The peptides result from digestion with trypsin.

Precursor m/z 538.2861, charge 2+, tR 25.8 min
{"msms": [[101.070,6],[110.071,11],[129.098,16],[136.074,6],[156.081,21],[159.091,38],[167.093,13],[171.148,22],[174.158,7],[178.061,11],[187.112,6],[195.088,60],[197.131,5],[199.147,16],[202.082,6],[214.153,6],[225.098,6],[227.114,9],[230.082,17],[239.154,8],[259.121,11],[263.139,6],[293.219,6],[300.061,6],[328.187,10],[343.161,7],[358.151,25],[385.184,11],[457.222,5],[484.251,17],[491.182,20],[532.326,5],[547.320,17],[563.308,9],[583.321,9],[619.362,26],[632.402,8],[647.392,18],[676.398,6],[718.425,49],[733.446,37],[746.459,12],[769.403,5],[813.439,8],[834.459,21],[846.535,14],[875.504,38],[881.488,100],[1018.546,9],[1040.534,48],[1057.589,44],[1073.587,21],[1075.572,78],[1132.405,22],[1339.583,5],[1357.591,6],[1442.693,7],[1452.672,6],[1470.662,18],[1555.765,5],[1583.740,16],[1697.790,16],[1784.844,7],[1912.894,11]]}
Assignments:
263.139,y2 +PF
532.326,y4 +LR
619.362,y5 +S
718.425,y6 +V
881.488,y7 +Y
1018.546,y8 +H
195.088,b2 +GH
358.151,b3 +Y
457.222,b4 +V
813.439,b7 +SLR
167.093,a2
1075.572,prec
110.071,imm H
136.074,imm Y
Peptide: GHYVSLRPF
Confidence in the match: 99%
Other candidates: none close
Mods: none
Chemical formula: C51H74N14O12
Calculated monoisotopic mass: 1074.5611 Da
Mass error: -3.2 ppm
Bond coverage: 6 of 8
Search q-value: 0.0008
Termini: one end was not made by the enzyme
Order taken from the database: L6-R7, P8-F9